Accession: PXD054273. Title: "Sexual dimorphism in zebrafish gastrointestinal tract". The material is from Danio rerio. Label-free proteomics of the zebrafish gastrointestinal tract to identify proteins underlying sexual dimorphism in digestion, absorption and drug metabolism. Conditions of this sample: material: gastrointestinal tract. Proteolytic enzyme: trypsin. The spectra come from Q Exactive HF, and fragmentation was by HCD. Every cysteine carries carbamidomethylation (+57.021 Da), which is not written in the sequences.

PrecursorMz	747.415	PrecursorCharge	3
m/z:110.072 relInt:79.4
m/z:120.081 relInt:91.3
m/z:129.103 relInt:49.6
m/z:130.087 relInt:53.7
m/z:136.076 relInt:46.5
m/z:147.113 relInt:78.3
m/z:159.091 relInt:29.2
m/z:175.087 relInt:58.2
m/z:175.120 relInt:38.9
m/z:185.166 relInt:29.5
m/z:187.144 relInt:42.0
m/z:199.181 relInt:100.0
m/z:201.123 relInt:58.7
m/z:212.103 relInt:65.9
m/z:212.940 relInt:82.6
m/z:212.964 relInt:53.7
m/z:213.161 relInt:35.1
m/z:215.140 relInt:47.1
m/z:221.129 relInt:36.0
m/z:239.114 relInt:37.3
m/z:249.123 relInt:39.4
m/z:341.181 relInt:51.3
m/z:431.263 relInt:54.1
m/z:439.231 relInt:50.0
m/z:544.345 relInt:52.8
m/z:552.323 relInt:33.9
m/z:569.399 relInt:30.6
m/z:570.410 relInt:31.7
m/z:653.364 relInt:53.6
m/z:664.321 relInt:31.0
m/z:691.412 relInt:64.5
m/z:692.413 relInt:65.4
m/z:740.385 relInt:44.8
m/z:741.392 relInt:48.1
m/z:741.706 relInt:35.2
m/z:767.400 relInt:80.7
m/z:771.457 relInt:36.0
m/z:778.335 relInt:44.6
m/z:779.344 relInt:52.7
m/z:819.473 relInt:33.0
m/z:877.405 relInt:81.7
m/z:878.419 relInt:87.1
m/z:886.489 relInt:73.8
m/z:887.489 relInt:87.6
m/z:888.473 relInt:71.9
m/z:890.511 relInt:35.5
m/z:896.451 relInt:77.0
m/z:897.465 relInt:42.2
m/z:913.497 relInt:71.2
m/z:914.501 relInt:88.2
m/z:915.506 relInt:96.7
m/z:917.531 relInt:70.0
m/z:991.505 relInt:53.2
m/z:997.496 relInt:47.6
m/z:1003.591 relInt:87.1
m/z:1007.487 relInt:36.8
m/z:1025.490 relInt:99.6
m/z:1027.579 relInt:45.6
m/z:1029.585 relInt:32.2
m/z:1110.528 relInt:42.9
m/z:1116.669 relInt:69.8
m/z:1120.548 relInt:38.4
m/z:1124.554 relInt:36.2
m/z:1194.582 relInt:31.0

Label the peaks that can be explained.
mz,ion
175.120,y1 +R
439.231,y3 +YT
552.323,y4 +I
653.364,y5 +T
767.400,y6 +N
896.451,y7 +E
1025.490,y8 +E
1124.554,y9 +V
915.506,y16++
201.123,b2 +VT
890.511,b9
1003.591,b10 +I
1116.669,b11 +L
1007.487,y8-H2O
110.072,Imm-H
136.076,Imm-Y

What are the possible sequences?
VTLPVHVSGILVEENTIYTR, 99%

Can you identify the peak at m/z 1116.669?
m/z 1116.669 represents b11, namely the first 11 residues (VTLPVHVSGIL), charge 1+.

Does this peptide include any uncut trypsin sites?
None present.

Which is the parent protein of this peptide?
Mucin-5B (muc2.1, A0AC58IXE6), residues 113 to 132.

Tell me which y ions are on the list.
y1, y3, y4, y5, y6, y7, y8, y9 and y16.